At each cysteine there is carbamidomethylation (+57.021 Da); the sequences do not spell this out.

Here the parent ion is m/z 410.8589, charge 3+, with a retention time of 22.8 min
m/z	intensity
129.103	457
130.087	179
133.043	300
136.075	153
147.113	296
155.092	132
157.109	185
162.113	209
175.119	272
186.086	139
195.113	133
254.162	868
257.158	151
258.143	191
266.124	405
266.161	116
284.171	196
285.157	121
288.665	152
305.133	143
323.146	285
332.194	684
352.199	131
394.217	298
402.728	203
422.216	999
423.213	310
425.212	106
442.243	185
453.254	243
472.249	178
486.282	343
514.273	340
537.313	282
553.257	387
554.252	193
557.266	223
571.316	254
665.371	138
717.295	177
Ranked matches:
  RPPYCDGTHK, high, 99%
Modified residues: only the fixed ones; Formula: C52H79N17O16S; Calculated monoisotopic mass: 1229.5611 Da; Error: -5.1 ppm; Cleavages seen: 6 of 9; Stretches of unproven order: R1-P2, P3-Y4, G7-T8
Annotated peaks: y1-H2O at 129.103 | y1-NH3 at 130.087 | C(cam) immonium at 133.043 | Y immonium at 136.075 | y1 at 147.113 | b2 at 254.162 | y2-H2O at 266.161 | y2 at 284.171 | y4-NH3 at 425.212 | y4 at 442.243 | a4 at 486.282 | b4 at 514.273 | y5 at 557.266 | y6 at 717.295

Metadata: Biological source: Rattus norvegicus. Conditions of this sample: material: neonatal cardiomyocyte and sympathetic neuron co-culture cells; treatment: co-culture with sympathetic stellate neurons. The digest was prepared with trypsin. Source instrument: Q Exactive.